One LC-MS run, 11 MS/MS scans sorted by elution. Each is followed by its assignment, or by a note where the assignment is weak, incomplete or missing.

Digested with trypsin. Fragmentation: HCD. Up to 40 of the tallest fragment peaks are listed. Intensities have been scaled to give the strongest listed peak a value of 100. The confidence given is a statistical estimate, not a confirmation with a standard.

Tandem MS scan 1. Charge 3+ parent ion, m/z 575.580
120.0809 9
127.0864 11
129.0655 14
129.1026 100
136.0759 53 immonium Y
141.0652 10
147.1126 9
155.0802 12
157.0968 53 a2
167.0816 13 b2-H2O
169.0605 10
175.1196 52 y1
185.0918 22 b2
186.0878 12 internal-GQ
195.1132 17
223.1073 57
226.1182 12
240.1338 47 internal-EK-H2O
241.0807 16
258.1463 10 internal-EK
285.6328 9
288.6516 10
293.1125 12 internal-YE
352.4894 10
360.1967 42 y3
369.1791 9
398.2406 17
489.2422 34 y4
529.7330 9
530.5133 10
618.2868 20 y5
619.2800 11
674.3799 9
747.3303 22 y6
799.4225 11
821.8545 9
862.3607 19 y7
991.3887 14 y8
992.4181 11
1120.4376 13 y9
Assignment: PSYEKEEDEEEGQR
Confidence in the match: 99%
Not ruled out: none close
Calculated monoisotopic mass: 1723.7173 Da

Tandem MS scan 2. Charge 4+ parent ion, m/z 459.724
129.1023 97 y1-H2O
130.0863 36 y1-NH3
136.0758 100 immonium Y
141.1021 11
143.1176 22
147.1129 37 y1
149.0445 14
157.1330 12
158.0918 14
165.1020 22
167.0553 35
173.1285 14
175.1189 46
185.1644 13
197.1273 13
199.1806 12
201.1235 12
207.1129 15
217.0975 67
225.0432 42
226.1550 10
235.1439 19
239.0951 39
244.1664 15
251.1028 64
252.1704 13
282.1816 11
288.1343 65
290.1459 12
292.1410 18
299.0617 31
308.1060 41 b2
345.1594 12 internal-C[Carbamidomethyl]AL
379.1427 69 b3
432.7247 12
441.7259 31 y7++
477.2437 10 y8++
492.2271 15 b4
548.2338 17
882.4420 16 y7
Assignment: FC[Carbamidomethyl]ALIDYAPHSNK[Carbamidomethyl]DK
Confidence in the match: 20%
Not ruled out: FC[Carbamidomethyl]ALIDYAPH[Carbamidomethyl]SNKDK 15%
These differ only in where the modification sits.

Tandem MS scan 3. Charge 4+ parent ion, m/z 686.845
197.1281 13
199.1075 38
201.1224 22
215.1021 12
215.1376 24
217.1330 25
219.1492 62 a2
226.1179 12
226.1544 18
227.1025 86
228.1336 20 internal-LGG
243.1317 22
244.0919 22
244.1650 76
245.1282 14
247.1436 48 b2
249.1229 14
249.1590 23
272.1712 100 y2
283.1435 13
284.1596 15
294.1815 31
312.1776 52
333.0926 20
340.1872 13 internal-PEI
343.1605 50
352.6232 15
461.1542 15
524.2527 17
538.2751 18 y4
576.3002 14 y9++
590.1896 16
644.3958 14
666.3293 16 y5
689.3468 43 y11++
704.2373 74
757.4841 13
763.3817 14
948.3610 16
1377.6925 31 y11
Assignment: VFYLGGNPEIEFPETQQKQHEPR selected as M+1
Confidence in the match: 90%
Not ruled out: none close
Calculated monoisotopic mass: 2742.3402 Da

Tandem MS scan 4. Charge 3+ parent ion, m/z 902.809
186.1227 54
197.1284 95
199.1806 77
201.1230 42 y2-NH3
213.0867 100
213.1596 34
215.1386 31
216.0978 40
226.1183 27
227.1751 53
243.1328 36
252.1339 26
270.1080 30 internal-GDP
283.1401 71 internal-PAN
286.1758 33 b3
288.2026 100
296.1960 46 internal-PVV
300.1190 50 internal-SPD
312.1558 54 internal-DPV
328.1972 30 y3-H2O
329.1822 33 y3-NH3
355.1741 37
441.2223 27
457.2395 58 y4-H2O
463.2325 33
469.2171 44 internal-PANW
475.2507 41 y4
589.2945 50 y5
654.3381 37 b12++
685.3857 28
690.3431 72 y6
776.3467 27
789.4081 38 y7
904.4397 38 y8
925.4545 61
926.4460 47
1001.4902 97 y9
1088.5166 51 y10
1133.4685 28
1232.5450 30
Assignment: IATPANWK[Carbamidomethyl]VGDPVVISPDVTNEQAK
Confidence in the match: 25%
Not ruled out: none close

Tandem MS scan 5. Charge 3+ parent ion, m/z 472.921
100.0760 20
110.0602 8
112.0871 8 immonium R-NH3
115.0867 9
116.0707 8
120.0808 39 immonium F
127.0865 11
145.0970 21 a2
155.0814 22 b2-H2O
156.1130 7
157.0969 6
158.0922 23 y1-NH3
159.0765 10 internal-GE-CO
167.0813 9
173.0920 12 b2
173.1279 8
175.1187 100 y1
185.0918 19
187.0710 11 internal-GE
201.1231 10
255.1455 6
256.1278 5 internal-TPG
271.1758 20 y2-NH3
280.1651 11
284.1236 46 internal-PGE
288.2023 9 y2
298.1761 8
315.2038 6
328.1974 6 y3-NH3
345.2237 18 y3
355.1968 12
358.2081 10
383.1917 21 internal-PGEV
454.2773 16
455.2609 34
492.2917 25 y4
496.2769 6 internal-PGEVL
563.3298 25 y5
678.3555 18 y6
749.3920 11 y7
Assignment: ATPGEVLAN[Deamidated]AFGLR
Confidence in the match: 99%
Not ruled out: none close
Calculated monoisotopic mass: 1415.7409 Da

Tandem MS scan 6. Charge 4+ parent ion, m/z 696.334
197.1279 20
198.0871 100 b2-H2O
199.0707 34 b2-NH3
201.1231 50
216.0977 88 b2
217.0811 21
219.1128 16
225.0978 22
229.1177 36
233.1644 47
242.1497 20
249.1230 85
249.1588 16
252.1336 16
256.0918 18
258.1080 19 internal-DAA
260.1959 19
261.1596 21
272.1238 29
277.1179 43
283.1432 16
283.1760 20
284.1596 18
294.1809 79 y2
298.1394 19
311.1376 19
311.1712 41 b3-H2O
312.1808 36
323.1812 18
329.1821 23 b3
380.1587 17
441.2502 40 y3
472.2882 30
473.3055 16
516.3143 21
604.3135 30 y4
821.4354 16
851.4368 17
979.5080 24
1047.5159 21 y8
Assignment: NTIFESGTDAAFASHK[Carboxymethyl]TNEVYFFK
Confidence in the match: 30%
Not ruled out: none close

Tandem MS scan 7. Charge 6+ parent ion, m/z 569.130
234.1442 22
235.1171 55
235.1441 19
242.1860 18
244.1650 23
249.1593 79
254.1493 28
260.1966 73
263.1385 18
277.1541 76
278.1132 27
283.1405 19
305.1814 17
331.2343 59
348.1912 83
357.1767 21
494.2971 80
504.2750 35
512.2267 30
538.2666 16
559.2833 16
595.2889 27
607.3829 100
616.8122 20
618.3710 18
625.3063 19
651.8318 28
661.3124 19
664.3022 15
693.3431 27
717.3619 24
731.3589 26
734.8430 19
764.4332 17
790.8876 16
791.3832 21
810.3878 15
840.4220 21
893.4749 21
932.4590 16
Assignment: no peptide assigned

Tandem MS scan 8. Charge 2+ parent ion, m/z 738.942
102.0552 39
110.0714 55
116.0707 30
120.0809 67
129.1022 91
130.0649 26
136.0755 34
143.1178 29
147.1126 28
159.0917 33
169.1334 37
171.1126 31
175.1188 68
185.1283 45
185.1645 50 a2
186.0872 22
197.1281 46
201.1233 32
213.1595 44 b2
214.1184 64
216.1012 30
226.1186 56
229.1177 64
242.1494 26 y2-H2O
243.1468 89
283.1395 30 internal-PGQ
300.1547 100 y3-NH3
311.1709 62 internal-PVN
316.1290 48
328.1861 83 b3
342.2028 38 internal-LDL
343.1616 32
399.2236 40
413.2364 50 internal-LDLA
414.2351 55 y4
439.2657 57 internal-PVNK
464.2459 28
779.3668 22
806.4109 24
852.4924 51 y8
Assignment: VLDLAIPVNKPGQL
Confidence in the match: 75%
Not ruled out: none close

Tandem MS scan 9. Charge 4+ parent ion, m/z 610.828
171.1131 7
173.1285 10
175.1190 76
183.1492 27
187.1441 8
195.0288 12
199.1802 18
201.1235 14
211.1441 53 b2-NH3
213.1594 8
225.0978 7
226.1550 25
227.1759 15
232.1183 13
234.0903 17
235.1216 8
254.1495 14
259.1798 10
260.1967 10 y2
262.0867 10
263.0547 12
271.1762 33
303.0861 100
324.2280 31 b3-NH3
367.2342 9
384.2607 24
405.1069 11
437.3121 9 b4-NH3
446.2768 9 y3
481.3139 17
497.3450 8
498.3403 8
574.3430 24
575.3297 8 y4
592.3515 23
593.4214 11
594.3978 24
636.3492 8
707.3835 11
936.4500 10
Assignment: KVLLLGLSC[Carbamidomethyl]DDLESH[Carbamidomethyl]KEWIK
Confidence in the match: 15%
Not ruled out: KVLLLGLSC[Carbamidomethyl]DDLESHK[Carbamidomethyl]EWIK 15%
These differ only in where the modification sits.

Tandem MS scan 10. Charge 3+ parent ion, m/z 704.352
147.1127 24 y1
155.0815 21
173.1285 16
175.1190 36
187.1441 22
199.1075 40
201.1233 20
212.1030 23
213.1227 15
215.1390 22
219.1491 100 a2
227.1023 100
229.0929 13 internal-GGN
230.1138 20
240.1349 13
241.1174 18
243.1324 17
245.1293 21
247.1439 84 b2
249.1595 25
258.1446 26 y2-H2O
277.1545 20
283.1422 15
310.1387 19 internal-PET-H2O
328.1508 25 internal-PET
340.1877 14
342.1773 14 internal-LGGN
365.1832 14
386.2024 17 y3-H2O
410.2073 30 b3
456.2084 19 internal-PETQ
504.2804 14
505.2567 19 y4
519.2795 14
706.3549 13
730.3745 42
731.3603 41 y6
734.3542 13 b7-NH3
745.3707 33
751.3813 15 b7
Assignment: VFYLGGNPE[Methyl]IEFPETQEK
Confidence in the match: 15%
Not ruled out: VFYLGGNPEIE[Methyl]FPETQEK 15%
These differ only in where the modification sits.

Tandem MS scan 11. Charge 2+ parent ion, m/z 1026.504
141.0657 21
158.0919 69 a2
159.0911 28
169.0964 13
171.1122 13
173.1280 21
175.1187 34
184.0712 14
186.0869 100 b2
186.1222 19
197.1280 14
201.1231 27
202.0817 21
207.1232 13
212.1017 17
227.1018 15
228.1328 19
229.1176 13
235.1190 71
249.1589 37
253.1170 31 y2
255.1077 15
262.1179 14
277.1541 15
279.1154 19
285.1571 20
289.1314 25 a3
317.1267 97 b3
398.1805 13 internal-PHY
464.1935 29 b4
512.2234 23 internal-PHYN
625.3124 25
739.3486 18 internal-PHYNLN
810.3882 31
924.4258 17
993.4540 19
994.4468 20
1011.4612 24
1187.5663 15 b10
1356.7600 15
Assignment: NAMFVPHYNLNANSIIYA
Confidence in the match: 35%
Not ruled out: NAMFVPHYNLNANSILYA 35%
Mass alone cannot separate the I and L versions.